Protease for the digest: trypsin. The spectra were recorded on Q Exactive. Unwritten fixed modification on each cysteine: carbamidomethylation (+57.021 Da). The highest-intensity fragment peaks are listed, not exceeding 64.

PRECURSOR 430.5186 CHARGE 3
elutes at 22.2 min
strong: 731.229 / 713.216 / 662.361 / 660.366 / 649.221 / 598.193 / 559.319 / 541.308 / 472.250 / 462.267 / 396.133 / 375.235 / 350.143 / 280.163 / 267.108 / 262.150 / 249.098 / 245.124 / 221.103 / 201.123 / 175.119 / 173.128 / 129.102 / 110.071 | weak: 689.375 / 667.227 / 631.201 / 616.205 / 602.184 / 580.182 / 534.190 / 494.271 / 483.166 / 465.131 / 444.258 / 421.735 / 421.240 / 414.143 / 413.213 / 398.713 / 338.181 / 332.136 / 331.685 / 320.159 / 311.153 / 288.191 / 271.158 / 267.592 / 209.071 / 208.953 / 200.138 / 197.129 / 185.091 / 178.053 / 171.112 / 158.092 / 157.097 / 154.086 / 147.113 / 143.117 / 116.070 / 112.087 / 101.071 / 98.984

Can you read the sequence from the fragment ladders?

The uncharged mass of the precursor at m/z 430.5186 (3+) is 1288.534 Da.

y-ion ladder, read starting at the C-terminus, from H2O plus a proton (19.018):
y1 175.119: +156.101 = R
y2 262.150: +87.031 = S
y3 375.235: +113.085 = L/I
y4 462.267: +87.032 = S
y5 559.319: +97.052 = P
Gap between the last y ion and the whole peptide (MH+): 730.22 = a gap, left open

b ions: N-terminus first, starting mass one proton (1.007):
b2 267.108: +266.101 = possibly E + H (order not shown)
b3 414.143: +147.035 = M(+15.99)
b5 616.205: +202.062 = possibly A + M, or D + S (order not shown)
b6 731.229: +115.024 = D

From these steps alone: [gap 266.101]M(+15.99)[gap 202.062]DPSLSR. Leu and Ile weigh the same, so both are written L.

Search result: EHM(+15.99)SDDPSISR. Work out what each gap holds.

266.101 = EH (calculated 266.102)
202.062 = SD (calculated 202.059)
Total: 1288.535 Da calculated, 1288.534 Da from the precursor.

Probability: 99%
Peak labels: 110.071 = imm. H; 112.087 = imm. R-17; 157.097 = internal PS-28; 158.092 = y1-17; 173.128 = internal SI-28; 175.119 = y1; 185.091 = internal PS; 201.123 = internal SI; 245.124 = y2-17; 249.098 = b2-18; 262.150 = y2; 267.108 = b2; 271.158 = y5-18^2; 280.163 = y5^2; 350.143 = b3-64; 375.235 = y3; 396.133 = b3-18; 414.143 = b3; 444.258 = y4-18; 462.267 = y4; 465.131 = internal M(+15.99)SDD; 483.166 = b4-18; 541.308 = y5-18; 559.319 = y5; 598.193 = b5-18; 616.205 = b5; 667.227 = b6-64; 713.216 = b6-18; 731.229 = b6